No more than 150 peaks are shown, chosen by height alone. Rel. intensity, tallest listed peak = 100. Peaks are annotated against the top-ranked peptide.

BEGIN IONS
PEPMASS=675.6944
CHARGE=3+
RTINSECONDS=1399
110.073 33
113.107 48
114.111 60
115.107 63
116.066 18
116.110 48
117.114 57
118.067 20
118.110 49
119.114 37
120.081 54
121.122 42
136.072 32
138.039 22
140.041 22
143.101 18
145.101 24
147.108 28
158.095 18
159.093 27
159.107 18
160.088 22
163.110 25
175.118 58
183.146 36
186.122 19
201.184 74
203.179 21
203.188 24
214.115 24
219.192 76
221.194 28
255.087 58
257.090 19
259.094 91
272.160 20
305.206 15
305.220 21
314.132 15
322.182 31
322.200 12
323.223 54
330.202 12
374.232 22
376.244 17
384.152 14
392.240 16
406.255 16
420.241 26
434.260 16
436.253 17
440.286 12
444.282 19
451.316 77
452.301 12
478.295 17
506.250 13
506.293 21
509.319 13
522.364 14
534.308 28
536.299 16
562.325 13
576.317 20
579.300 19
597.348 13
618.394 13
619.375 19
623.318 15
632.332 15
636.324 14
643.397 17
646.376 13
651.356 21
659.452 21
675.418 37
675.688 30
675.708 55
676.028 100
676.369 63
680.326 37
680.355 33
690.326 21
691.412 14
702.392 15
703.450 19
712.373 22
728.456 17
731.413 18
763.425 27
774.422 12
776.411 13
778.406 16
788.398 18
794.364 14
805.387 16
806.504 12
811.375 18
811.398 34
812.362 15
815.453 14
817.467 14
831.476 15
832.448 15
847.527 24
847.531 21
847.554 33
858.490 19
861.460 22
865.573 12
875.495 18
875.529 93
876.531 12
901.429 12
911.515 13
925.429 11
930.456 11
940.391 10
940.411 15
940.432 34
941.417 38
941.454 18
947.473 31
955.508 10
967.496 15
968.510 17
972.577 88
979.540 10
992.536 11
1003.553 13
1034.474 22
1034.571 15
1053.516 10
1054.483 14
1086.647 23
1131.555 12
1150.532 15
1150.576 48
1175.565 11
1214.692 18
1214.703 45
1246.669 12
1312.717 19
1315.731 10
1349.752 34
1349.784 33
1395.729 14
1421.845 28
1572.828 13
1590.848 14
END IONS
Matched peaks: y1 +R (175.118), y2 +F (322.182), y4 +QE (579.300), y5 +T (680.326), y6 +M (811.375), y7 +E (940.411), y8 +I (1053.516), y9 +P (1150.576), b3 +[+304.2054]-RVV (659.452), b5 +SE (875.529), b6 +P (972.577), b8 +IE (1214.703), y1-17 (158.095), y6-17 (794.364), b5-17 (858.490), a5 (847.531), reporter (113.107), reporter (114.111), reporter (115.107), reporter (116.110), reporter (117.114), reporter (118.110), reporter (119.114), reporter (121.122), b5 isotope (876.531)
Top candidate: [+304.2054]-RVVSEPIEMTQEFR
Est. probability: 99%
Mods: an iTRAQ 8-plex tag on the N-terminus
Chemical formula: C81[13C]7H145N24[15N]O27S
Mass error: -2.7 ppm
Intensity explained: 25%
Precursor neutral mass: 2024.061 Da
Order not fixed by the main ion series: R1-V3, S4-E5, Q11-E12

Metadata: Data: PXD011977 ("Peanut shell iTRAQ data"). Taxonomy: Arachis hypogaea. Sample conditions: run type: fraction series; material: shell; extract: high-pH reversed-phase peptide fraction; itraq channels: mixed treatment conditions. Protease: trypsin. Tandem mass spectra were obtained on TripleTOF 5600.